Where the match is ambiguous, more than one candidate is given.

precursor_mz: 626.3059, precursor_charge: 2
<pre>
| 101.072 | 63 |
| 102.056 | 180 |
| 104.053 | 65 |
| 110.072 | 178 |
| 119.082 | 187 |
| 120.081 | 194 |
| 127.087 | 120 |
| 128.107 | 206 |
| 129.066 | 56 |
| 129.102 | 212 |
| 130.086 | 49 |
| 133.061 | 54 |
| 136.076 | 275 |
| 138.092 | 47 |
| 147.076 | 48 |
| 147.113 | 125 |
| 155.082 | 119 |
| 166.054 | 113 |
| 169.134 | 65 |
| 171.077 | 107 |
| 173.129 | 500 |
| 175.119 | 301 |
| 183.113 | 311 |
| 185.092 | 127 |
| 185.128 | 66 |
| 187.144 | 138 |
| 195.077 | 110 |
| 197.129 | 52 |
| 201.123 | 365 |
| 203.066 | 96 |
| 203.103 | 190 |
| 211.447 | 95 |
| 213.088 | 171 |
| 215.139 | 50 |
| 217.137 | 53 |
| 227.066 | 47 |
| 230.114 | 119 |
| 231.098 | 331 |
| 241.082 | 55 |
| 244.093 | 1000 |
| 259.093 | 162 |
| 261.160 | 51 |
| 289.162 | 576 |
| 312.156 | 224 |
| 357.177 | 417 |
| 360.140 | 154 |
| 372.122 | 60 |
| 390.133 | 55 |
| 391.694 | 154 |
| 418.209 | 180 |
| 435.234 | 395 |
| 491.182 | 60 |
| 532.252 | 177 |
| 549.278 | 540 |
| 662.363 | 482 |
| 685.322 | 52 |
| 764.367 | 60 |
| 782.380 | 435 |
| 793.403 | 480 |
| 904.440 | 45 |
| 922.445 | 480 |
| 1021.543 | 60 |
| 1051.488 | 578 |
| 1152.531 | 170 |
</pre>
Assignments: 102.056 -> Imm-E | 104.053 -> Imm-M | 136.076 -> Imm-Y | 173.129 -> a2 | 175.119 -> y1 | 183.113 -> b2-H2O | 201.123 -> b2 | 203.103 -> int(TE-CO) | 213.088 -> int(TE-H2O) | 231.098 -> int(TE) | 241.082 -> int(EE-H2O) | 259.093 -> int(EE) | 312.156 -> b3-H2O | 360.140 -> int(TEE) | 372.122 -> int(EEM-H2O) | 390.133 -> int(EEM) | 418.209 -> y3-NH3 | 435.234 -> y3 | 491.182 -> int(TEEM) | 532.252 -> y4-NH3 | 549.278 -> y4 | 662.363 -> y5 | 685.322 -> b6-H2O | 793.403 -> y6 | 904.440 -> y7-H2O | 922.445 -> y7 | 1051.488 -> y8 | 1152.531 -> y9
Candidate sequences:
1) VTEEMINPYR: confident
Molecular formula: C54H86N14O18S
Theoretical neutral mass: 1250.5965 Da
Precursor error: +0.6 ppm
Explained intensity: 55%
Bonds covered: 8 of 9
Protein's organism: Homo sapiens
Peptide ends: one end was not made by the enzyme
Residues whose order the peaks leave open: P8-Y9

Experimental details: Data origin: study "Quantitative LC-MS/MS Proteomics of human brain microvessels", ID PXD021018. Origin (species): Homo sapiens. Sample details: material: brain microvessels; extract: tryptic peptides (FASP). The peptides result from digestion with trypsin. Instrument: Q Exactive HF; fragmentation: HCD.